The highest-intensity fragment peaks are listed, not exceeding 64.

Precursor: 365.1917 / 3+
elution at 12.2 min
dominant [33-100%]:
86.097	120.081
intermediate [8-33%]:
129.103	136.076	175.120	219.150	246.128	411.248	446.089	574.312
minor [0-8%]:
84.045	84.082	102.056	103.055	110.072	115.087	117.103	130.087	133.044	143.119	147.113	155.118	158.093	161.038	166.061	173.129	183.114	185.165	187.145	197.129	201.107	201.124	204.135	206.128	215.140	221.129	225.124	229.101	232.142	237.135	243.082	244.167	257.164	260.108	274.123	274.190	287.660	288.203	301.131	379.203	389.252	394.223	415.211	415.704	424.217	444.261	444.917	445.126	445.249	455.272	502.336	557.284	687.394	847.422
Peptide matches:
1. FVC[Carbamidomethyl]IYHVR (confidence 99%)
Modified residues: carbamidomethylation on C3; Calculated monoisotopic mass: 1092.5539 Da; Bond coverage: 6 of 7; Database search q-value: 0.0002; Source protein: Periodic tryptophan protein 2 homolog (PWP2, Q15269); Residues: 628-635; Precursor neutral mass: 1092.553 Da
Annotation:
  175.12 y1
  274.19 y2
  411.25 y3
  206.13 y3^2+
  574.31 y4
  287.66 y4^2+
  687.39 y5
  847.42 y6
  424.22 y6^2+
  158.09 y1-17
  257.16 y2-17
  394.22 y3-17
  557.28 y4-17
  415.70 y6-17^2+
  219.15 a2
  237.14 internal HV
  246.13 internal C[Carbamidomethyl]I-28
  260.11 internal VC[Carbamidomethyl]
  274.12 internal C[Carbamidomethyl]I
  301.13 internal YH
  86.10 imm(L/I)
  110.07 imm(H)
  120.08 imm(F)
  133.04 imm(C(cam))
  136.08 imm(Y)

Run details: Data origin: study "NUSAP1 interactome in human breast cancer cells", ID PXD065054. The material is from Homo sapiens. Flag-tagged NUSAP1 was immunoprecipitated from MG132-treated triple-negative breast cancer cells to identify its binding partners. The interactome was used to find transcriptional corepressors that link NUSAP1 to HIF repression. The sample: strain: MDA-MB-231; material: cell lysate; genotype: stable Flag-NUSAP1 expression; health: triple-negative breast cancer; treatment: MG132; dose: 10 µM; time: 6 h; extract: anti-Flag immunoprecipitation. The protease used was trypsin. These are HCD spectra acquired on Q Exactive HF.